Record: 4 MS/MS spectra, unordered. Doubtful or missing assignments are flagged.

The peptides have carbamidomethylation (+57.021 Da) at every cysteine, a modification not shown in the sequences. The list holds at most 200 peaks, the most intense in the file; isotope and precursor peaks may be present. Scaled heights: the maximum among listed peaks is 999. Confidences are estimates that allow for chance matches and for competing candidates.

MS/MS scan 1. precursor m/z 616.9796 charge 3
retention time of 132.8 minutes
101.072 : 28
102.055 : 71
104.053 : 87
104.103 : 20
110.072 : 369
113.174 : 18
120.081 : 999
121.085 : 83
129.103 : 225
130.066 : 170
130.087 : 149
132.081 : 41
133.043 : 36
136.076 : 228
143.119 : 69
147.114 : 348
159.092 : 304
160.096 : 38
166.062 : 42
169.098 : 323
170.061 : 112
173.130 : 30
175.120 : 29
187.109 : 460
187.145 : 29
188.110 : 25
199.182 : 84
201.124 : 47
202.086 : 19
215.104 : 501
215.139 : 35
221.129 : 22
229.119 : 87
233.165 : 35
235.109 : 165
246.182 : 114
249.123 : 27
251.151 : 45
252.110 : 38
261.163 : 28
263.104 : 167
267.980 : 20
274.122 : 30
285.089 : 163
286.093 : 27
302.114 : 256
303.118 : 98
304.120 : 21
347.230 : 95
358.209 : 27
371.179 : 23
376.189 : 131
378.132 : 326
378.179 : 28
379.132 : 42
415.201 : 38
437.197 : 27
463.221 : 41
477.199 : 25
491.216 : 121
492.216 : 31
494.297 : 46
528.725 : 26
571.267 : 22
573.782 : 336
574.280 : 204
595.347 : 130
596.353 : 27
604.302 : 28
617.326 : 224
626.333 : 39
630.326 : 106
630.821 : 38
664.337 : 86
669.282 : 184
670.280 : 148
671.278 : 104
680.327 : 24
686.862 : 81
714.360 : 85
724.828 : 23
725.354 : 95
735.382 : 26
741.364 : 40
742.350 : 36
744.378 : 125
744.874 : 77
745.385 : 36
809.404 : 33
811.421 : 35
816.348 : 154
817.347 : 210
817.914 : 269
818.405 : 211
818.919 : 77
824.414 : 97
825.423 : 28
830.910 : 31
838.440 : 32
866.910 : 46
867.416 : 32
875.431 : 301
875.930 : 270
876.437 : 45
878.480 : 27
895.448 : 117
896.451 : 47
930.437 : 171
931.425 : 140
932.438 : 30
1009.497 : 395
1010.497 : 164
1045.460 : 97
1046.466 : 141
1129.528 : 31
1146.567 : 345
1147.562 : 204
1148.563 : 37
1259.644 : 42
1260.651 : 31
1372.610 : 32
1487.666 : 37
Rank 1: VDFDIIHNANDTFTVK
ID confidence: 99%
Elemental formula: C83H125N21O27; Matched intensity: 61%; Bond coverage: 14 of 15; Taxon: Homo sapiens; Order taken from the database: N10-D11
Fragment annotation: imm. H at 110.072; imm. F at 120.081; imm. F+i at 121.085; y1-H2O at 129.103; y1-NH3 at 130.087; y1 at 147.114; int TV-CO at 173.130; a2 at 187.109; a2+i at 188.110; int TV at 201.124; b2 at 215.104; int TF-CO at 221.129; int DI at 229.119; int DF-CO at 235.109; y2 at 246.182; int TF at 249.123; int IH at 251.151; int HN at 252.110; int DF at 263.104; y3 at 347.230; int FDI at 376.189; int DFD at 378.132; int DFD+i at 379.132; b4 at 477.199; int DFDI at 491.216; int DFDI+i at 492.216; y4 at 494.297; y10^2 at 573.782; y10^2+i at 574.280; y5 at 595.347; y5+i at 596.353; y11^2 at 630.326; y12^2 at 686.862; y13-H2O^2 at 735.382; y13^2 at 744.378; y13^2+i at 744.874; y14-NH3^2 at 809.404; y14^2 at 817.914; y7 at 824.414; y7+i at 825.423; y15-NH3^2 at 866.910; y15-NH3^2+i at 867.416; y15^2 at 875.431; y15^2+i at 875.930; y15^2+2i at 876.437; y8 at 895.448; y8+i at 896.451; y9 at 1009.497; y9+i at 1010.497; y10-NH3 at 1129.528; y10 at 1146.567; y10+i at 1147.562; y10+2i at 1148.563; y11 at 1259.644; y11+i at 1260.651

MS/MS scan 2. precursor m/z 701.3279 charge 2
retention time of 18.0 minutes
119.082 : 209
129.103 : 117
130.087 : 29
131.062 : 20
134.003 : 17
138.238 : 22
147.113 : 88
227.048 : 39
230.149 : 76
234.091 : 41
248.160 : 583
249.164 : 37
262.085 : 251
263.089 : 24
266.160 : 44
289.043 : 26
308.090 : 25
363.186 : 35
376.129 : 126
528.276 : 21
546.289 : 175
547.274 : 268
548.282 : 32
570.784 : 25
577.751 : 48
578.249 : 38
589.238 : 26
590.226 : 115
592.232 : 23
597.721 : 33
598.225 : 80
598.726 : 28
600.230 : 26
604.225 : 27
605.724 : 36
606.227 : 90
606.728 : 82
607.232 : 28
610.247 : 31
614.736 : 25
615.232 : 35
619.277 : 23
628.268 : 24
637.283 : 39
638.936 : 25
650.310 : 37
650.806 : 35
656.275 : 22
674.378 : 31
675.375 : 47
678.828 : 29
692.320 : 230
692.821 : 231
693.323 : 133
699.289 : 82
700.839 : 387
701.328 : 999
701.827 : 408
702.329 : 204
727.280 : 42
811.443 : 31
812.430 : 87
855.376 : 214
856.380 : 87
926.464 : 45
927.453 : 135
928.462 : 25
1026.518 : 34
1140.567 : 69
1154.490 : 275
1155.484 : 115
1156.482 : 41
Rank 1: TCNVDHKPSN(deam)TK
ID confidence: 99%
Elemental formula: C56H92N18O22S; Matched intensity: 75%; Bond coverage: 9 of 11; Order taken from the database: T1-C2, P8-S9
Fragment annotation: y1-H2O at 129.103; y1-NH3 at 130.087; y1 at 147.113; y2-H2O at 230.149; a2 at 234.091; y2 at 248.160; y2+i at 249.164; b2 at 262.085; b2+i at 263.089; int HK at 266.160; y3 at 363.186; b3 at 376.129; y5 at 547.274; y5+i at 548.282; y10^2 at 570.784; b10^2 at 577.751; b10^2+i at 578.249; b5 at 590.226; b11-H2O^2 at 619.277; b11^2 at 628.268; y6 at 675.375; parent-H2O^2 at 692.320; parent-NH3^2 at 692.821; parent-NH3^2+i at 693.323; a6 at 699.289; parent^2 at 701.328; parent^2+i at 701.827; parent^2+2i at 702.329; b6 at 727.280; y7 at 812.430; b7 at 855.376; b7+i at 856.380; y8 at 927.453; y8+i at 928.462; y9 at 1026.518; y10 at 1140.567; b10 at 1154.490; b10+i at 1155.484; b10+2i at 1156.482

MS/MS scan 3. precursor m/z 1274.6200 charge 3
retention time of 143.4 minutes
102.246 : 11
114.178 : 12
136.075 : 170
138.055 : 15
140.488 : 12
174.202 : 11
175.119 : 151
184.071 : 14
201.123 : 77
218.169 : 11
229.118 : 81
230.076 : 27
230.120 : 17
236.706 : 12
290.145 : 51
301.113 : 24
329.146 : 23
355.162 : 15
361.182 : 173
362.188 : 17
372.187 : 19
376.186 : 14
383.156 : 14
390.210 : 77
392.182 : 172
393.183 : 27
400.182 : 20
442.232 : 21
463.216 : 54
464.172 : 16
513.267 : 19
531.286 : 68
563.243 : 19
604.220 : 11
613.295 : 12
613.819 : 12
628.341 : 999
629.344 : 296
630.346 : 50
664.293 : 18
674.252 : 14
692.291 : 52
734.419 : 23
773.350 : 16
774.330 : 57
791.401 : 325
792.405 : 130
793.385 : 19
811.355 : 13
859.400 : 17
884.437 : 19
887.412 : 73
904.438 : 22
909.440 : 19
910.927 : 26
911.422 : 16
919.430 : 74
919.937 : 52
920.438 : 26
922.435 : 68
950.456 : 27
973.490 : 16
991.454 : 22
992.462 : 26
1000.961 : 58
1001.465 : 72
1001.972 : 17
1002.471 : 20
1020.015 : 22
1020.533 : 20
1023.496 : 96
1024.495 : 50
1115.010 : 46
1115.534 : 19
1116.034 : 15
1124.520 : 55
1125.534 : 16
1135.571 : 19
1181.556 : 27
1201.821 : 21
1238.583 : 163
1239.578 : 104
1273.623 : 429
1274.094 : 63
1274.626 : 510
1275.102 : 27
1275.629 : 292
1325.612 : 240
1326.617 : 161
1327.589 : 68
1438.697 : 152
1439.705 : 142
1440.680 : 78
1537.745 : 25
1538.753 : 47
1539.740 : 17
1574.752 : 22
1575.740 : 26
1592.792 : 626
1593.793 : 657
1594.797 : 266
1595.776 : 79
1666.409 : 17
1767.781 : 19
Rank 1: FNSIMKCDVDIRKDLYANTVLSGGTTMYPGIADR
ID confidence: 90%
Elemental formula: C165H265N45O53S3; Matched intensity: 52%; Bond coverage: 13 of 33; Order taken from the database: F1-T19, G24-T25, G30-I31
Fragment annotation: imm. Y at 136.075; y1 at 175.119; int SI at 201.123; int DI at 229.118; int DI+i at 230.120; y2 at 290.145; y3 at 361.182; y3+i at 362.188; int DLY at 392.182; int DLY+i at 393.183; int DLYA at 463.216; y5 at 531.286; y6 at 628.341; y6+i at 629.344; y6+2i at 630.346; y7 at 791.401; y7+i at 792.405; y8-H2O at 904.438; y8 at 922.435; y9 at 1023.496; y9+i at 1024.495; y11 at 1181.556; y12 at 1238.583; y12+i at 1239.578; parent^3 at 1274.626; y13 at 1325.612; y13+i at 1326.617; y14 at 1438.697; y14+i at 1439.705; y15 at 1537.745

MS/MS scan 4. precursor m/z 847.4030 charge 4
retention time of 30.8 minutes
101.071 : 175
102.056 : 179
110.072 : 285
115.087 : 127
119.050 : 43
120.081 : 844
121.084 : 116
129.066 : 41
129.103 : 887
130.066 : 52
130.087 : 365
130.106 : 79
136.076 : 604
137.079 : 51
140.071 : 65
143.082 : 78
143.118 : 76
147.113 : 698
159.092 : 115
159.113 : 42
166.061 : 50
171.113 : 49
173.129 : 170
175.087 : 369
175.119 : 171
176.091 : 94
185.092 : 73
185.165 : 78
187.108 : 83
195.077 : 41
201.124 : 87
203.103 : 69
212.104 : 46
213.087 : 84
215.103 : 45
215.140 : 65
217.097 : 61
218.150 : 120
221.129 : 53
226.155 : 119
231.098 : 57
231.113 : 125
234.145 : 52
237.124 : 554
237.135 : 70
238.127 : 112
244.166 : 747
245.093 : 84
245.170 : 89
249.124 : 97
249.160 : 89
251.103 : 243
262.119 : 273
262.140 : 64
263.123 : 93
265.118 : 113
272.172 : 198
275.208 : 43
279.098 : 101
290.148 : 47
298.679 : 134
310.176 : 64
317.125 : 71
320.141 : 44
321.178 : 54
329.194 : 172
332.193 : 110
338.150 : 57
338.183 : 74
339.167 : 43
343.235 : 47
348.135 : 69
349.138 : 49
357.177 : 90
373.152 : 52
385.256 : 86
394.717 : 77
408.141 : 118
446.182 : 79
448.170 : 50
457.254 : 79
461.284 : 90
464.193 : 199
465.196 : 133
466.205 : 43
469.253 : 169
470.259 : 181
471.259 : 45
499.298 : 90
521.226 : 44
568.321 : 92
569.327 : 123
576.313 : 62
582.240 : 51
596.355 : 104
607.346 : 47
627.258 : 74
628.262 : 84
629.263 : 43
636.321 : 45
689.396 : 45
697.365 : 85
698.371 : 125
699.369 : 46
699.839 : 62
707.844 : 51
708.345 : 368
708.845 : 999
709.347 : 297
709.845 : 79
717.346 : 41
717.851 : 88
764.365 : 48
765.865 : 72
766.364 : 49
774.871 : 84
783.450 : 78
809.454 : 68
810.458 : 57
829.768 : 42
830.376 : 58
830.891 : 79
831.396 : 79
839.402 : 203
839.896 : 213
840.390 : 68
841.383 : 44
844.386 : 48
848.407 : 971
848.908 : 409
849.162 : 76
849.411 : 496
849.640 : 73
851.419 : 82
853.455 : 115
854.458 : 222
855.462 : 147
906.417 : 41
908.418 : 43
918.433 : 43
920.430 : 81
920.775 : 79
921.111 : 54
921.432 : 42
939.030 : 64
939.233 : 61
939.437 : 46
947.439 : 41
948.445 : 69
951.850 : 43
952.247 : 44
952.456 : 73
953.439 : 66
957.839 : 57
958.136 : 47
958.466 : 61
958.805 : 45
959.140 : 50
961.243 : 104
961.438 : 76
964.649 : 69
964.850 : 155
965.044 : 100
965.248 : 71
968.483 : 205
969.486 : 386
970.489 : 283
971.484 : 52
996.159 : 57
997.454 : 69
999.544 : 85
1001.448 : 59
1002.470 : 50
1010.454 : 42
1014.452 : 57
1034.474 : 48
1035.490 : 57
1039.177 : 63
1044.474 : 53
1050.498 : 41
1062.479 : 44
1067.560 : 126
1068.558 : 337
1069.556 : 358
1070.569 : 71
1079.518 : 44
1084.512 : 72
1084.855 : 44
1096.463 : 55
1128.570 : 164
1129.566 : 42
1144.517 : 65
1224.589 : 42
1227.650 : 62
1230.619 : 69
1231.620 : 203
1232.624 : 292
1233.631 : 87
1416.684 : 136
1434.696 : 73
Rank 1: TCVVVDVSHEDPEVQ(deam)FKWYVDGVEVHNAK
ID confidence: 50%
Next best: TCVVVDVSHEDPEVQFKWYVDGVEVHNAK via the M+1 peak 40%
The 1 Da shift has two readings: isotope or deamidation.
Taxon: Homo sapiens
Fragment annotation, taking the likeliest candidate: imm. E at 102.056; imm. H at 110.072; imm. F at 120.081; imm. F+i at 121.084; y1-H2O at 129.103; y1-NH3 at 130.087; y1-H2O+i at 130.106; imm. Y at 136.076; imm. Y+i at 137.079; y1 at 147.113; imm. W at 159.092; y2-NH3 at 201.124; y2 at 218.150; y3 at 332.193; y4 at 469.253; y5 at 568.321; y6 at 697.365; y12-H2O^2 at 699.839; y12^2 at 708.845; y12^2+i at 709.347; y12^2+2i at 709.845; y8 at 853.455; y9 at 968.483; y10 at 1067.560; y11 at 1230.619; y12 at 1416.684

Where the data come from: The specimen is from Homo sapiens. The method of fragmentation was HCD.